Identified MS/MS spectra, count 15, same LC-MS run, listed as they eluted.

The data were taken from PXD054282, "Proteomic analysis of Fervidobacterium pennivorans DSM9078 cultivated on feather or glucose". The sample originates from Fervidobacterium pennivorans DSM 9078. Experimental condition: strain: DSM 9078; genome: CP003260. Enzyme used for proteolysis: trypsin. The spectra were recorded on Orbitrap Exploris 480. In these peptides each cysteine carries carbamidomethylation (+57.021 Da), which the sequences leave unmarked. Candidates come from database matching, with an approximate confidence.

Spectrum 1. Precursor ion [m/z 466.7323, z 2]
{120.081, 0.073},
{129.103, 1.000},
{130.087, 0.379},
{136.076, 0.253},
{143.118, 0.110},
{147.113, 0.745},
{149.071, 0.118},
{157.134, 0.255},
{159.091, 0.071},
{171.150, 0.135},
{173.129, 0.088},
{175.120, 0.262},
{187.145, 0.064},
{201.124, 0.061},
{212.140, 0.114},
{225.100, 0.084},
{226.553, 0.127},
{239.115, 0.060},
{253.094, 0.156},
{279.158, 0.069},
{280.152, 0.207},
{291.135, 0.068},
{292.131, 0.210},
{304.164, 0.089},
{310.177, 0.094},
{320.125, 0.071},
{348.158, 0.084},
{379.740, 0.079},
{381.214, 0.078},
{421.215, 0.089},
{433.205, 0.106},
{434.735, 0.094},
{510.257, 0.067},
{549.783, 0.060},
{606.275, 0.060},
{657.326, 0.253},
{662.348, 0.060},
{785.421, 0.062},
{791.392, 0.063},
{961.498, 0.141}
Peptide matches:
1) M(ox)KFEAYK	99%
PTMs: oxidation on M1; Theoretical neutral mass: 931.4473 Da; Precursor mass error: +2.9 ppm; Protein's organism: Fervidobacterium pennivorans
Peak assignments: y1-H2O = 129.10, y1 = 147.11, y1-NH3 = 130.09, imm Y = 136.08, y5 = 657.33, b2-CH4SO = 212.14, precursor-CH4SO++ = 434.74, y2 = 310.18, internal FEA = 348.16, y3 = 381.21, imm F = 120.08, y4 = 510.26, y6 = 785.42

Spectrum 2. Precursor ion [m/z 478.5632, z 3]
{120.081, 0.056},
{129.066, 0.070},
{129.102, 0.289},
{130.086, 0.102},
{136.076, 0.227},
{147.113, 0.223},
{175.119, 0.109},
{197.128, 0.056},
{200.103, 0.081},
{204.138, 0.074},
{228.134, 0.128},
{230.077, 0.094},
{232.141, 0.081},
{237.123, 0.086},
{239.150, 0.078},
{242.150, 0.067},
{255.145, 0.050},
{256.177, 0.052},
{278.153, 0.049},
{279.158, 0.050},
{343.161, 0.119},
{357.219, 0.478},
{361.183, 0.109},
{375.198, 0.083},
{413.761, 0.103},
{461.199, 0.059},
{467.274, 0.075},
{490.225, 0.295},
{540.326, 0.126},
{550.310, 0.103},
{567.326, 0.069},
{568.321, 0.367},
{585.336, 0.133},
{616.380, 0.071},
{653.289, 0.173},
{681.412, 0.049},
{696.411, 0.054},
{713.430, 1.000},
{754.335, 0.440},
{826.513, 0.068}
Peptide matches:
1) TKEVEEDLDAER	90%
PTMs: none; Theoretical neutral mass: 1432.6682 Da; Precursor mass error: -0.3 ppm; Protein's organism: Fervidobacterium pennivorans
Peak assignments: y4 = 490.23, y1 = 175.12, y3 = 375.20
Probable second peptide in the scan: VRPNTITYEEGR, 3+, precursor 478.92. Ions: y2 = 232.14, b2 = 256.18, y3 = 361.18, b4 = 467.27, b5 = 568.32, y5 = 653.29, y6 = 754.34

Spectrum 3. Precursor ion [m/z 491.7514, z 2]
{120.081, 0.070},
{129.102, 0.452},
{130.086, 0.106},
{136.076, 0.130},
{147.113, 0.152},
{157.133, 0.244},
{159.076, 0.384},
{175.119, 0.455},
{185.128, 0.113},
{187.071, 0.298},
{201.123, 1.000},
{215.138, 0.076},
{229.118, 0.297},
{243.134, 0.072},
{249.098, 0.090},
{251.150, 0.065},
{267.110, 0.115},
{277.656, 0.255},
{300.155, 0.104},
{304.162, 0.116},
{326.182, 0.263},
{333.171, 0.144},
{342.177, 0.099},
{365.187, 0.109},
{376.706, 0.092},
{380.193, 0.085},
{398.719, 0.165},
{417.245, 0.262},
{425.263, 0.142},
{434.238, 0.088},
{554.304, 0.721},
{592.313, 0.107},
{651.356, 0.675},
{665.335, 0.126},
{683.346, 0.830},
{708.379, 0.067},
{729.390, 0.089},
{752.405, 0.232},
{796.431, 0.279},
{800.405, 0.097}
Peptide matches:
1) DAIEHLER	99%
PTMs: none; Theoretical neutral mass: 981.4880 Da; Precursor mass error: +0.3 ppm; Protein's organism: Fervidobacterium pennivorans
Peak assignments: y5 = 683.35, y4 = 554.30, y1 = 175.12, a2 = 159.08, b2 = 187.07, y6 = 796.43, y3 = 417.25, y4++ = 277.66, internal AI-CO = 157.13, y6++ = 398.72, y5-H2O++ = 333.17, y5-H2O = 665.34, y2 = 304.16, internal EH = 267.11, internal AI = 185.13, b3 = 300.16, y5++ = 342.18, internal EH-H2O = 249.10, y7++ = 434.24, internal IEH = 380.19, internal IE-CO = 215.14, internal IE = 243.13, internal HL = 251.15

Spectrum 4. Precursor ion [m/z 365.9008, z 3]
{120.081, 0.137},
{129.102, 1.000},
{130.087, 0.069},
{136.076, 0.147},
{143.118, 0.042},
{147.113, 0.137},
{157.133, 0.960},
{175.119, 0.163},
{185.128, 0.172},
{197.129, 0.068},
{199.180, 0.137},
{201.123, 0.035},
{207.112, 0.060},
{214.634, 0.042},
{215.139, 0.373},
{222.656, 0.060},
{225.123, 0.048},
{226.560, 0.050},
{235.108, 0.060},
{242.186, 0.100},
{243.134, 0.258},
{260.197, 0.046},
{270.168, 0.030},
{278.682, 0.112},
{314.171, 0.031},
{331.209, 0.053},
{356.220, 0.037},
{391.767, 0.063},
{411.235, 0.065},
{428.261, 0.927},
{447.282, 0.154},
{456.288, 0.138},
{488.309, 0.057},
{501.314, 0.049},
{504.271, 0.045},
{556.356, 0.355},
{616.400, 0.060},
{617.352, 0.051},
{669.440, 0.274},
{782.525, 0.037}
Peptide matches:
1) AIELIKPGVR	99%
PTMs: none; Theoretical neutral mass: 1094.6812 Da; Precursor mass error: -0.6 ppm; Protein's organism: Fervidobacterium pennivorans
Peak assignments: a2 = 157.13, y4 = 428.26, internal IE-CO = 215.14, y5 = 556.36, y6 = 669.44, internal IE = 243.13, b2 = 185.13, y1 = 175.12, y8-H2O++ = 447.28, y8++ = 456.29, y5++ = 278.68, internal IK = 242.19, y4-NH3 = 411.24, y7++ = 391.77, y3 = 331.21, internal IE-H2O = 225.12, y4++ = 214.63, internal IEL = 356.22, y7 = 782.53, b3 = 314.17, y5-NH3++ = 270.17

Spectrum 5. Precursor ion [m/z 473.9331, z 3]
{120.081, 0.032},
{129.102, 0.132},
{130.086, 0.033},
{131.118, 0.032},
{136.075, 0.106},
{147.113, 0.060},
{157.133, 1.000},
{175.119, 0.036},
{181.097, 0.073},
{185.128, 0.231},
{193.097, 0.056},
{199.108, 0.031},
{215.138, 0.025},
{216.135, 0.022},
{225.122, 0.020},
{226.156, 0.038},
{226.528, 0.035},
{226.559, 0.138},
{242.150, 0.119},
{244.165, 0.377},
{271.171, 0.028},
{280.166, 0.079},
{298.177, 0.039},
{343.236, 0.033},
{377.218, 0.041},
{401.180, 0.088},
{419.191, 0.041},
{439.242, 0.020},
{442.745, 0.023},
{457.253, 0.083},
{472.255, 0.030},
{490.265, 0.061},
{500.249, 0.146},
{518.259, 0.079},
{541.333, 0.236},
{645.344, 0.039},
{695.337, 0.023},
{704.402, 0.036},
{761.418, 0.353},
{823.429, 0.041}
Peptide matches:
1) IQELIKENGFTK	90%
PTMs: none; Theoretical neutral mass: 1418.7769 Da; Precursor mass error: +0.4 ppm; Protein's organism: Fervidobacterium pennivorans
Peak assignments: y1-H2O = 129.10, b2 = 242.15, y1 = 147.11, y7 = 823.43, y3-H2O = 377.22, y11-NH3++ = 645.34, y1-NH3 = 130.09, imm F = 120.08, y6 = 695.34, b2-NH3 = 225.12

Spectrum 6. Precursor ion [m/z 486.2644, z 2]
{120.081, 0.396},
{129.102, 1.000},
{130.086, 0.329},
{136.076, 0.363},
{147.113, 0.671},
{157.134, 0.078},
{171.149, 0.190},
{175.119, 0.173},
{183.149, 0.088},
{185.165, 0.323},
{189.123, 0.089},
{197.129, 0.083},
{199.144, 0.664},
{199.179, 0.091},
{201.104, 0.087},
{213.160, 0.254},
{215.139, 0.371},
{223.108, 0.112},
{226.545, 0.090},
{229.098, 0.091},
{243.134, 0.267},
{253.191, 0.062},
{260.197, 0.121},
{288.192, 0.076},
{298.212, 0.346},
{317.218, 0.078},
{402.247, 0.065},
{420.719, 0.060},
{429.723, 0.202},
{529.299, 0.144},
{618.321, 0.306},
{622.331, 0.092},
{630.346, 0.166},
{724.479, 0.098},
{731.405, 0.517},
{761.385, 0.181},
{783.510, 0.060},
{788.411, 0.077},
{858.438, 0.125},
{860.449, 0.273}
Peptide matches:
1) IPMTPDGIK	99%
PTMs: none; Theoretical neutral mass: 970.5158 Da; Precursor mass error: -1.5 ppm; Protein's organism: Fervidobacterium pennivorans
Peak assignments: y1-H2O = 129.10, y1 = 147.11, y1-NH3 = 130.09, y8++ = 429.72, y7 = 761.39, y6 = 630.35, y5 = 529.30, y8 = 858.44, y2 = 260.20, a2 = 183.15, y3 = 317.22, y8-H2O++ = 420.72

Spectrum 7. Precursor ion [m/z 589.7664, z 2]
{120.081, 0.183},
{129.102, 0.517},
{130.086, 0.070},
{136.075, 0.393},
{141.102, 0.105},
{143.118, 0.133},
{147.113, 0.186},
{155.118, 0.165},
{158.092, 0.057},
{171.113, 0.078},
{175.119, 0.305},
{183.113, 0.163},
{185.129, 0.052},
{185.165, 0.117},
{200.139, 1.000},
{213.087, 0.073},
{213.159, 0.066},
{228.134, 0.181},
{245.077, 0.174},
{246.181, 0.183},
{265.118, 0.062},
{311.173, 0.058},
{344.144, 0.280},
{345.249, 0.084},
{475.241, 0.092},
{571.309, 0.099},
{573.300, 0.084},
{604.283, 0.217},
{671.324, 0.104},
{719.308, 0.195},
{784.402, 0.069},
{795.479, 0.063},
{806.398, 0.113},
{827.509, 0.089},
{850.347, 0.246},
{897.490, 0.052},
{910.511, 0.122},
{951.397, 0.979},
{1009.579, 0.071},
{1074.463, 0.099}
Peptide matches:
1) NITMDEWNR	99%
PTMs: none; Theoretical neutral mass: 1177.5186 Da; Precursor mass error: -0.3 ppm; Protein's organism: Fervidobacterium pennivorans
Peak assignments: a2 = 200.14, y7 = 951.40, y1 = 175.12, y6 = 850.35, y4 = 604.28, y5 = 719.31, b2 = 228.13, internal DE = 245.08, y3 = 475.24, b3-H2O = 311.17, y1-NH3 = 158.09

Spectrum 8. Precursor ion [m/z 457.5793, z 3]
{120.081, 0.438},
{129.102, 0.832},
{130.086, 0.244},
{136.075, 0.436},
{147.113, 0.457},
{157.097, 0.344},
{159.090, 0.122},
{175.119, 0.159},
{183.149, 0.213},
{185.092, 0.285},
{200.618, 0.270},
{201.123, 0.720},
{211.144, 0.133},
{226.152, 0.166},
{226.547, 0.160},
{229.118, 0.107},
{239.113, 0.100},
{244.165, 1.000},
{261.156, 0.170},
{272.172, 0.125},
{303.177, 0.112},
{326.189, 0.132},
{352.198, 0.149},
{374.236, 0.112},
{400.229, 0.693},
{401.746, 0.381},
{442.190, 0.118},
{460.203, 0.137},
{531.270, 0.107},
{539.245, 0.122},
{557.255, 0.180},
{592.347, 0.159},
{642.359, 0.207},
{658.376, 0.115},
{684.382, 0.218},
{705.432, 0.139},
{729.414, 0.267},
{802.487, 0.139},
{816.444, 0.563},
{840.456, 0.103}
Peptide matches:
1) KLWVDPTMPGAR	90%
PTMs: none; Theoretical neutral mass: 1369.7176 Da; Precursor mass error: -1.1 ppm; Protein's organism: Fervidobacterium pennivorans
Peak assignments: y4 = 400.23, y4++ = 200.62, b5 = 642.36, y1 = 175.12, imm W = 159.09, y3 = 303.18, y5 = 531.27, b7 = 840.46

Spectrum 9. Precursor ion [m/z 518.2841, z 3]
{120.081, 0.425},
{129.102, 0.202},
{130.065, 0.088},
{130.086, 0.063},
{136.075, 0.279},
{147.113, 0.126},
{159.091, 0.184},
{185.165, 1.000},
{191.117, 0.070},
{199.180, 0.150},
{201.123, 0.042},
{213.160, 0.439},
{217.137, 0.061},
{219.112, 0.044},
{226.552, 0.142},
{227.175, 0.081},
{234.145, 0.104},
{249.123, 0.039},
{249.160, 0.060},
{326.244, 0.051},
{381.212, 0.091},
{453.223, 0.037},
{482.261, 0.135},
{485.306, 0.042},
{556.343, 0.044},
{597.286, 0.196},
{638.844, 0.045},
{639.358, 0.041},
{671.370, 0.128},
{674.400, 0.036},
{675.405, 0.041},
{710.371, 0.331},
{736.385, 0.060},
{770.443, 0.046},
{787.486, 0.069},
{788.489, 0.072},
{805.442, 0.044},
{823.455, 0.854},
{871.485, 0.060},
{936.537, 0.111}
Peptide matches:
1) YLIENLRVFEEK	90%
PTMs: none; Theoretical neutral mass: 1551.8297 Da; Precursor mass error: +0.5 ppm; Protein's organism: Fervidobacterium pennivorans
Peak assignments: imm F = 120.08, imm Y = 136.08, y1-H2O = 129.10, y1 = 147.11, y1-NH3 = 130.09, a2 = 249.16, y10++ = 638.84, b10++ = 639.36

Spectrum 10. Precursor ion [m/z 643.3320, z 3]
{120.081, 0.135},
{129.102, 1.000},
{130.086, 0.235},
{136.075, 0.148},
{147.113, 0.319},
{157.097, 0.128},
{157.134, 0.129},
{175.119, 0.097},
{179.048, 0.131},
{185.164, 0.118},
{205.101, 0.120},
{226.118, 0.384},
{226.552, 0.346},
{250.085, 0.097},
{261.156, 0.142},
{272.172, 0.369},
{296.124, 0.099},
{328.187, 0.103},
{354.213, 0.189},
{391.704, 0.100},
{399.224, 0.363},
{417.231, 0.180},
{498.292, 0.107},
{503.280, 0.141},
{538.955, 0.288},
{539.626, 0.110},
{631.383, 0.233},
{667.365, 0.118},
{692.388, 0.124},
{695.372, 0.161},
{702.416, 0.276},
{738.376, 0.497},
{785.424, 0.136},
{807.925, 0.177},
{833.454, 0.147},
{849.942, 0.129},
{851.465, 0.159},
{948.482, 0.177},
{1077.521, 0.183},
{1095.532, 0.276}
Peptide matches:
1) (pyro)-QTTPQKAIEDMAKELNK	99%
PTMs: cyclisation to pyroglutamate on the N-terminus; Theoretical neutral mass: 1926.9721 Da; Precursor mass error: +1.1 ppm; Protein's organism: Fervidobacterium pennivorans
Peak assignments: y1-H2O = 129.10, b7 = 738.38, internal PQ = 226.12, y1 = 147.11, y14+++ = 538.96, y6 = 702.42, b10 = 1095.53, y1-NH3 = 130.09, y5 = 631.38, internal PQK = 354.21, y9 = 1077.52, y7++ = 417.23, y8 = 948.48, y14++ = 807.93, y12++ = 695.37, b8 = 851.47, y7 = 833.45, y2 = 261.16, y4 = 503.28, y15-NH3++ = 849.94, b3-H2O = 296.12

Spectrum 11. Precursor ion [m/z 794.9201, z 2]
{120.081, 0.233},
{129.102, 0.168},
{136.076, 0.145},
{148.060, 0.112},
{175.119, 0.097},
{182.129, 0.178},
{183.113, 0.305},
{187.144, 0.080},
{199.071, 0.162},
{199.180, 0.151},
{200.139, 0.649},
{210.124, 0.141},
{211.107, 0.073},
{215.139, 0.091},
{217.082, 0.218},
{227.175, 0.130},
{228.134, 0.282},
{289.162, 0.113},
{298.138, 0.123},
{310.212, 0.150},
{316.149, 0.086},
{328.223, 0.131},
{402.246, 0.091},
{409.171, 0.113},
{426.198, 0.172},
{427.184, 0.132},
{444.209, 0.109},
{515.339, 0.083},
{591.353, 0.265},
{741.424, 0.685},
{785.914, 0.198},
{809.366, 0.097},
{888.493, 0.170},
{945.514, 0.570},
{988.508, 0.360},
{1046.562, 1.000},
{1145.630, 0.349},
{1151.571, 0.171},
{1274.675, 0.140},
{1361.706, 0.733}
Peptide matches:
1) QVSEVTGFPEILGGR	99%
PTMs: none; Theoretical neutral mass: 1587.8257 Da; Precursor mass error: -0.0 ppm; Protein's organism: Fervidobacterium pennivorans
Peak assignments: y10 = 1046.56, y13 = 1361.71, y7 = 741.42, a2 = 200.14, y9 = 945.51, y11 = 1145.63, b2 = 228.13, imm F = 120.08, internal SE = 217.08, precursor-H2O++ = 785.91, b4-H2O = 426.20, y8 = 888.49, internal SE-H2O = 199.07, internal IL-CO = 199.18, b2-H2O = 210.12, y12 = 1274.68, b4-NH3 = 427.18, internal IL = 227.18, b3-NH3 = 298.14, y3 = 289.16, b4 = 444.21, y1 = 175.12, y4 = 402.25, internal VSE = 316.15, b2-NH3 = 211.11

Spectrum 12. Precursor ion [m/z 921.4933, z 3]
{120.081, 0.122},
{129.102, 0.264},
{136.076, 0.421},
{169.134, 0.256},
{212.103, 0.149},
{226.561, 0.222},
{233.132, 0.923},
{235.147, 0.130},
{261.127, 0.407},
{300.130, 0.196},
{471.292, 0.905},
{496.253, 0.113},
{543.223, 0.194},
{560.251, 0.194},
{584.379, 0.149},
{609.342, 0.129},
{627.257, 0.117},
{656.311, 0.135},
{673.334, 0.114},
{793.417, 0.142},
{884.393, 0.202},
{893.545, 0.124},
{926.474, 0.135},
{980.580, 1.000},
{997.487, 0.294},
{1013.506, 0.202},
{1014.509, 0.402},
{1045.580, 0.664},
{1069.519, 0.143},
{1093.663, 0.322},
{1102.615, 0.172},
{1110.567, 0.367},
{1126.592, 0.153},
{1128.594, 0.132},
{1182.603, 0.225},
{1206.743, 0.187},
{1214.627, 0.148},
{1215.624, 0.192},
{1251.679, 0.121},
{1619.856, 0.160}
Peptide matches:
1) M(ox)LGGNALPAVDEDEKIIPAEVLPNLK	90%
PTMs: oxidation on M1; Theoretical neutral mass: 2761.4572 Da; Precursor mass error: +0.3 ppm; Protein's organism: Fervidobacterium pennivorans
Peak assignments: y9 = 980.58, a2 = 233.13, y4 = 471.29, y19++ = 1045.58, b2 = 261.13, y10 = 1093.66, y1-H2O = 129.10, internal GGNA = 300.13, b6 = 560.25, b6-NH3 = 543.22, y11 = 1206.74, internal PN = 212.10, y5 = 584.38, b7-NH3 = 656.31, y24++ = 1251.68, b7 = 673.33, b6-CH4SO = 496.25

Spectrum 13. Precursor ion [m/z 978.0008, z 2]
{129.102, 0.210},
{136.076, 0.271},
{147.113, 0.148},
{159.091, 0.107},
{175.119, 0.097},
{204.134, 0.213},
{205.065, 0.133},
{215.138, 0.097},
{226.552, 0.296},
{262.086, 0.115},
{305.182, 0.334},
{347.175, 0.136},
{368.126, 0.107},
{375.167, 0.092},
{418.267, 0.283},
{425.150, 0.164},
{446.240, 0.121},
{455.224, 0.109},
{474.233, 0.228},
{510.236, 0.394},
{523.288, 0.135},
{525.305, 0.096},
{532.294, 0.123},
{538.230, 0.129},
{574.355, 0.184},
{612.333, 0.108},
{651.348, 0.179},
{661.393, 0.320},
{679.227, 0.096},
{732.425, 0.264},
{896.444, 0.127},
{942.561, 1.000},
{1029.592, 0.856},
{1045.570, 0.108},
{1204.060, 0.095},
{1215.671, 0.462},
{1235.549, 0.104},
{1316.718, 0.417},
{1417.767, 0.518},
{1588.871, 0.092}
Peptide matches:
1) YGM(ox)GLTTWSPLASGVLTGK	99%
PTMs: oxidation on M3; Theoretical neutral mass: 1953.9870 Da; Precursor mass error: +0.0 ppm; Protein's organism: Fervidobacterium pennivorans
Peak assignments: y10 = 942.56, y11 = 1029.59, y14 = 1417.77, y12 = 1215.67, y13 = 1316.72, a5 = 510.24, y3 = 305.18, y7 = 661.39, y4 = 418.27, imm Y = 136.08, y8 = 732.43, b5-CH4SO = 474.23, y2 = 204.13, y1-H2O = 129.10, y6 = 574.36, b4 = 425.15, y1 = 147.11, internal GM(ox) = 205.07, b5 = 538.23, internal GM(ox)G = 262.09, imm W = 159.09, b3 = 368.13, internal LT = 215.14, internal PLASGV = 525.31, internal TWS = 375.17

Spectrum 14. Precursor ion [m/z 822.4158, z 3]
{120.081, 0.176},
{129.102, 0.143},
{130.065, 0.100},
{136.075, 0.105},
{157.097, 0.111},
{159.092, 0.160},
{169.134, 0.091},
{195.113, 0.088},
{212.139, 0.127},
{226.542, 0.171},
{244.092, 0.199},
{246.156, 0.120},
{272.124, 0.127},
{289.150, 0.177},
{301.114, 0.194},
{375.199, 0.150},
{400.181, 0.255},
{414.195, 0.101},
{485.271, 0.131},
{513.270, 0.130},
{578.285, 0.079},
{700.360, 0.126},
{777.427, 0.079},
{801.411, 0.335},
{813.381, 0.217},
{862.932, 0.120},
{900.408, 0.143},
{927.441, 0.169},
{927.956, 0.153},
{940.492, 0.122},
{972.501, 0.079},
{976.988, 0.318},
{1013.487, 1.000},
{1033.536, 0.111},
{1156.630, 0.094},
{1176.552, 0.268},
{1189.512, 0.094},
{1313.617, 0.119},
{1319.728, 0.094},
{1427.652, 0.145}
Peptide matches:
1) VGDQIVEAILNHYPDTPIDEAR	99%
PTMs: none; Theoretical neutral mass: 2464.2234 Da; Precursor mass error: +0.9 ppm; Protein's organism: Fervidobacterium pennivorans
Peak assignments: y9 = 1013.49, y7 = 801.41, y17++ = 976.99, y10 = 1176.55, b4 = 400.18, internal DQ = 244.09, internal GDQ = 301.11, y3 = 375.20, y12 = 1427.65, a2 = 129.10, a5 = 485.27, b5 = 513.27, b3 = 272.12, y6 = 700.36, y15++ = 862.93, y2 = 246.16, y11 = 1313.62, b2 = 157.10, y18++ = 1033.54, imm Y = 136.08, internal GDQI = 414.20

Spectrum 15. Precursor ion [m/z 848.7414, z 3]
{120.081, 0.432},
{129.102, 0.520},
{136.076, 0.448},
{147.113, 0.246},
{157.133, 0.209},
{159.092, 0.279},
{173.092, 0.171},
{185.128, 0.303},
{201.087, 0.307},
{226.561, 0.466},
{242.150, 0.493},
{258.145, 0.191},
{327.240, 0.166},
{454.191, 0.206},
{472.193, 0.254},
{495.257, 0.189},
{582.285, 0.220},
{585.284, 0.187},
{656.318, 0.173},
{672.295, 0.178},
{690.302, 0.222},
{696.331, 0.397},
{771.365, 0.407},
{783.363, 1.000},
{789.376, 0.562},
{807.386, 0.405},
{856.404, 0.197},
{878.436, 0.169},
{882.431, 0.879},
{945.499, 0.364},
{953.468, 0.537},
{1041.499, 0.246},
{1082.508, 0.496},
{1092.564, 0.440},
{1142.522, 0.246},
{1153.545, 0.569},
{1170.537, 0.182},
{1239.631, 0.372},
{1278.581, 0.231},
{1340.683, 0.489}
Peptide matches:
1) EATGTFTVPSASEIAEAVSNSGYQK	99%
PTMs: none; Theoretical neutral mass: 2543.2027 Da; Precursor mass error: -0.1 ppm; Protein's organism: Fervidobacterium pennivorans
Peak assignments: y7 = 783.36, y8 = 882.43, y11 = 1153.55, b8-H2O = 789.38, y9 = 953.47, y1-H2O = 129.10, y10 = 1082.51, imm Y = 136.08, imm F = 120.08, b8 = 807.39, y6 = 696.33, b2 = 201.09, internal IA = 185.13, y1 = 147.11, b13 = 1278.58, b7-H2O = 690.30, y5 = 582.29, internal IA-CO = 157.13, y2-NH3 = 258.15, y4 = 495.26, internal PSASEI = 585.28, a2 = 173.09